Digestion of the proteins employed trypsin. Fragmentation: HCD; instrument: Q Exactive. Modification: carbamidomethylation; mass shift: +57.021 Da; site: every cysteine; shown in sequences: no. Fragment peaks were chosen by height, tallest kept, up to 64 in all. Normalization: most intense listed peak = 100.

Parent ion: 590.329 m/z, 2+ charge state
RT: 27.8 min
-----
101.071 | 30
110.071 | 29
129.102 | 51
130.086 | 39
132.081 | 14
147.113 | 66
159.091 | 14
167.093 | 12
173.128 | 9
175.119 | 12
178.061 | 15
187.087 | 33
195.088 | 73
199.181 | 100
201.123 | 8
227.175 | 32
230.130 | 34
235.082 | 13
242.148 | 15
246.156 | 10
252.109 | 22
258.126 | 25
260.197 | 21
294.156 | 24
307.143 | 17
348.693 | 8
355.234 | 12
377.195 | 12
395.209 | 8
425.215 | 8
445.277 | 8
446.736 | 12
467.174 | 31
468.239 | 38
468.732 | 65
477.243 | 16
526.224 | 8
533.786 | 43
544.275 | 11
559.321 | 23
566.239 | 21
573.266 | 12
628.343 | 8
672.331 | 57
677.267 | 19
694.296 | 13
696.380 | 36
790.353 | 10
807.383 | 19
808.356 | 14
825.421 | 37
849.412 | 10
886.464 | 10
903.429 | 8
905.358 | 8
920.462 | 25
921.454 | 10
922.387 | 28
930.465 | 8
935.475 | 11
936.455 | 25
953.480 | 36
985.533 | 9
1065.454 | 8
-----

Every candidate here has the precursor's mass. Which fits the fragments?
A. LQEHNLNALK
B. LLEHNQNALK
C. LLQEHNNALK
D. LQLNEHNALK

C fits best. The matched b and y ions number 8 for A, 10 for B, 14 for C and 10 for D.

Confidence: 0.99
Assigned peaks: 101.071 -> imm(Q), 110.071 -> imm(H), 129.102 -> y1-H2O, 130.086 -> y1-NH3, 147.113 -> y1, 199.181 -> a2, 227.175 -> b2, 242.148 -> int LQ, 252.109 -> int HN, 260.197 -> y2, 348.693 -> y6²⁺, 355.234 -> b3, 425.215 -> b7²⁺, 445.277 -> y4, 468.239 -> y8-H2O²⁺, 468.732 -> y8-NH3²⁺, 477.243 -> y8²⁺, 533.786 -> y9²⁺, 559.321 -> y5, 696.380 -> y6, 825.421 -> y7, 903.429 -> b8-NH3, 920.462 -> b8, 935.475 -> y8-H2O, 936.455 -> y8-NH3, 953.480 -> y8